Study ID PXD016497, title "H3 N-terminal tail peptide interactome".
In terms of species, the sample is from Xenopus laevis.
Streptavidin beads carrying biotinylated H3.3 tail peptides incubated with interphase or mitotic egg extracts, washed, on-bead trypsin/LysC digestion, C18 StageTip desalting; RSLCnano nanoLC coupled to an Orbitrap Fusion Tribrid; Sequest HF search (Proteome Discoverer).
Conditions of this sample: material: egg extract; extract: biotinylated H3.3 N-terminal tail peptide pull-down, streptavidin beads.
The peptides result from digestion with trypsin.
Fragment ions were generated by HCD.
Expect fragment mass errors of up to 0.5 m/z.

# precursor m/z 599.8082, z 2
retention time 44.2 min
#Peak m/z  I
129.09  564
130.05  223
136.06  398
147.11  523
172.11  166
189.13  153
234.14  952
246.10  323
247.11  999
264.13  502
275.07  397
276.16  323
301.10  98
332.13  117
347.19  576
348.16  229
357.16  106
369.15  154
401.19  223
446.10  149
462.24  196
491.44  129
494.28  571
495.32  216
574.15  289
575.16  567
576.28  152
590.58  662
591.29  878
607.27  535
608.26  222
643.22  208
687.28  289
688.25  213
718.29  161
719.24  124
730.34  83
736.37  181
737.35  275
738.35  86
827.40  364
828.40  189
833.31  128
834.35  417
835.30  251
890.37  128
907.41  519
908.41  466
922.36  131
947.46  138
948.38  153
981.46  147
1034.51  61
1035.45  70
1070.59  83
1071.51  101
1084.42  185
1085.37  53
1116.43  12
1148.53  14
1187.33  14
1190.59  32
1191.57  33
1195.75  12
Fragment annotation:
* 234.14 = y2
* 590.58 = prec-H2O++
* 347.19 = y3
* 494.28 = y4
* 575.16 = b5-NH3
* 129.09 = y1-H2O
* 607.27 = y5
* 147.11 = y1
* 907.41 = y8
* 264.13 = a2
* 834.35 = b7-H2O
* 136.06 = Y immonium
* 275.07 = b2-NH3
* 687.28 = b6-H2O
* 574.15 = b5-H2O
* 608.26 = y5 isotope
* 495.32 = y4 isotope
* 736.37 = y6
* 369.15 = y6++
* 948.38 = b8-NH3
* 576.28 = b5-NH3 isotope
* 446.10 = b4-NH3
* 947.46 = b8-H2O
* 332.13 = b3-NH3
* 1070.59 = y9
* 1035.45 = b9-NH3
* 1034.51 = b9-H2O
Proposed peptides:
#1 QYGNELFLSK (confidence 0.99)
Modified residues: none
Calculated mass: 1197.6030 Da
Mass error: -1.0 ppm
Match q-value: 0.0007
Observed mass: 1197.602 Da
Order taken from the database: G3-N4